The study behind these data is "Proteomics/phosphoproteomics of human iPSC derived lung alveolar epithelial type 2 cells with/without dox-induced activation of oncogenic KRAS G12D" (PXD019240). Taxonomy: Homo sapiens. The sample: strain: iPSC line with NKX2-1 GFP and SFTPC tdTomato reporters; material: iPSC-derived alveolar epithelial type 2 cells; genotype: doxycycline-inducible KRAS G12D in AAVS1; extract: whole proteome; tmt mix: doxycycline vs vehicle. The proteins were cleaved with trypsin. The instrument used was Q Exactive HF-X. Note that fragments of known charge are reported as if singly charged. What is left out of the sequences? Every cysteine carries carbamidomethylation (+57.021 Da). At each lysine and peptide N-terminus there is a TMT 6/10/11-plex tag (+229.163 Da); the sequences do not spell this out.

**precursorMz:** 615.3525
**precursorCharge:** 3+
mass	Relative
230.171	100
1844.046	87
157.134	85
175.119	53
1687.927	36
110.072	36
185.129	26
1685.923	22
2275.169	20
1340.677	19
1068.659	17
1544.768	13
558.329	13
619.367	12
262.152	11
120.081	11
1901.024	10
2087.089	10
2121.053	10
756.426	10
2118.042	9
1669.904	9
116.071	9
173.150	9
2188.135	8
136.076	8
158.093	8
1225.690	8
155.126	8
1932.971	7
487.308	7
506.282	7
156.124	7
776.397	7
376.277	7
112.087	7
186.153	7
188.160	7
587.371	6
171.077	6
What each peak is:
175.119 → y1
1225.690 → y8
506.282 → b2
619.367 → b3
756.426 → b4
158.093 → y1-NH3
1844.046 → p
110.072 → immonium H
112.087 → immonium R-NH3
120.081 → immonium F
230.171 → cleaved tag
Putative peptide: EFLHAQEEVKR
Confidence: strong
Chemical formula: C77[13C]8H136N20[15N]2O23; Explained intensity: 45%; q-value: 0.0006; From protein: 26S proteasome regulatory subunit 6B (PSMC4, P43686); Protein's organism: Homo sapiens; Precursor neutral mass: 1843.036 Da